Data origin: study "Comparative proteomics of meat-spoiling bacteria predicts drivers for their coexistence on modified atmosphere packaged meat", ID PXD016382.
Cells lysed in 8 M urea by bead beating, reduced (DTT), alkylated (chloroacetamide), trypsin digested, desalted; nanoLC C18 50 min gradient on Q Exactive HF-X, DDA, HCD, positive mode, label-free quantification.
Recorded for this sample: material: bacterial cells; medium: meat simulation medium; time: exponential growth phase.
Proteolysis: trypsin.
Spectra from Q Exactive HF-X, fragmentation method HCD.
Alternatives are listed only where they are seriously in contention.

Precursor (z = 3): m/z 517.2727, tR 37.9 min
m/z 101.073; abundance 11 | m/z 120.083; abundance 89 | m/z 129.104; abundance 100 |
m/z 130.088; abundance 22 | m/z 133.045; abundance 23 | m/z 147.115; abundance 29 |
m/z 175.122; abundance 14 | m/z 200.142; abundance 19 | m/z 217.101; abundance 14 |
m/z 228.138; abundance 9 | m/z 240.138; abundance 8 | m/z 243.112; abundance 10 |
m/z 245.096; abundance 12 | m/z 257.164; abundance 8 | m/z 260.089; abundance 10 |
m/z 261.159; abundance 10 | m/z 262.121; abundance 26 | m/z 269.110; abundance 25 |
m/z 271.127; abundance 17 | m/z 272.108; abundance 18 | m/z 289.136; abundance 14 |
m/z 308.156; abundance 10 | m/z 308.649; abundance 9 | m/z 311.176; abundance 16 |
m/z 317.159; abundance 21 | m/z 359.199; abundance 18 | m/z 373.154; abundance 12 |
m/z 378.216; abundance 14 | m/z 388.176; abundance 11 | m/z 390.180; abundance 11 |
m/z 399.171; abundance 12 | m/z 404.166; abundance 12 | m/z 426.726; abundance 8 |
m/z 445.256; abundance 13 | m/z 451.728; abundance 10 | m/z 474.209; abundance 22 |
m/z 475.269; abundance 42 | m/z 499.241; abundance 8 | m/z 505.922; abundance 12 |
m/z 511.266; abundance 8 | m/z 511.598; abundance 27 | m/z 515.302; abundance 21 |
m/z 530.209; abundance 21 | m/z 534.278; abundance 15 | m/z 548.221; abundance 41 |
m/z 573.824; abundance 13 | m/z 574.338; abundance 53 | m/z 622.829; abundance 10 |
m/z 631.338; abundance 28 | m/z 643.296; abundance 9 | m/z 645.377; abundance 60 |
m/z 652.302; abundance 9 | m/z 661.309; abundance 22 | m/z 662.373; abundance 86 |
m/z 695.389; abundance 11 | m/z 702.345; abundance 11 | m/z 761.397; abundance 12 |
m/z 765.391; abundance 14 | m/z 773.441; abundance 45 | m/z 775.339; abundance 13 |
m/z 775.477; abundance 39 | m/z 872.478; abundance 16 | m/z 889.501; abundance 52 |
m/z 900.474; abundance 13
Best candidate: C[Carbamidomethyl]KDGSINLFRPDK
Confidence in the match: secure, 99%
Calculated mass: 1548.7719 Da | Error: +15.7 ppm | Intensity explained: 56% | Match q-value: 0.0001 | From protein: Branched-chain-amino-acid aminotransferase (ilvE, A0A1D2K8Z0) | Order not shown by the fragments: G4-S5, P11-D12
Peak labels: 120.08 (imm F), 129.10 (y1-H2O), 130.09 (y1-NH3), 133.05 (a1), 147.12 (y1), 200.14 (internal IN-CO), 228.14 (internal IN), 260.09 (internal DGS), 271.13 (b2-H2O), 272.11 (b2-NH3), 289.14 (b2), 359.20 (y3), 388.18 (b7++), 404.17 (b3), 445.26 (y7++), 511.27 (parent-H2O+++), 511.60 (parent-NH3+++), 515.30 (y4), 530.21 (b5-H2O), 548.22 (b5), 573.82 (y10++), 622.83 (y11-NH3++), 631.34 (y11++), 643.30 (b6-H2O), 661.31 (b6), 662.37 (y5), 695.39 (y12++), 702.35 (b12++), 872.48 (y7-NH3), 889.50 (y7)